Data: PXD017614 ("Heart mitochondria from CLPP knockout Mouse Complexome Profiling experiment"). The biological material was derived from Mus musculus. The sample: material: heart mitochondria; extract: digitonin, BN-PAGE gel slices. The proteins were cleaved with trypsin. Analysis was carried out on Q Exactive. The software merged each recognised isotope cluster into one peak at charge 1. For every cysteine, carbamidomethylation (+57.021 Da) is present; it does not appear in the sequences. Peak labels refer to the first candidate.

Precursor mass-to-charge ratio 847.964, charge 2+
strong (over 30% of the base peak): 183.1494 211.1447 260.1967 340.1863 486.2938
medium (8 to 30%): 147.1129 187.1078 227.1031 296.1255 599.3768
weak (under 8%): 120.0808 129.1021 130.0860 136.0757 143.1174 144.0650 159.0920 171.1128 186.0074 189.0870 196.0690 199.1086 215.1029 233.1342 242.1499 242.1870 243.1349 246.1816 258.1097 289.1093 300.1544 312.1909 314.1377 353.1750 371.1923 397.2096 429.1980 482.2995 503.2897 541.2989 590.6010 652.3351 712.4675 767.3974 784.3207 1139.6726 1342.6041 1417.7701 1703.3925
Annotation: 147.1129: y1, 260.1967: y2, 486.2938: y4, 599.3768: y5, 712.4675: y6, 1139.6726: y10, 314.1377: b3, 129.1021: y1-H2O, 130.0860: y1-NH3, 242.1870: y2-H2O, 296.1255: b3-H2O, 189.0870: a2, 300.1544: internal-LEG, 312.1909: internal-TPL, 340.1863: internal-PLE, 371.1923: internal-LEQ, 397.2096: internal-PLEG, 429.1980: internal-EGLE
Proposed sequence: DTPLEGLEQLLPELK
P(correct): 99%
Close rivals: none
Modified residues: none
Intensity explained: 53%
Bond coverage: 7 of 14
Protein: Transmembrane protein 143 (Tmem143, Q8VD26)
Residues: 253-267
Taxon: Mus musculus
Measured neutral mass: 1693.913 Da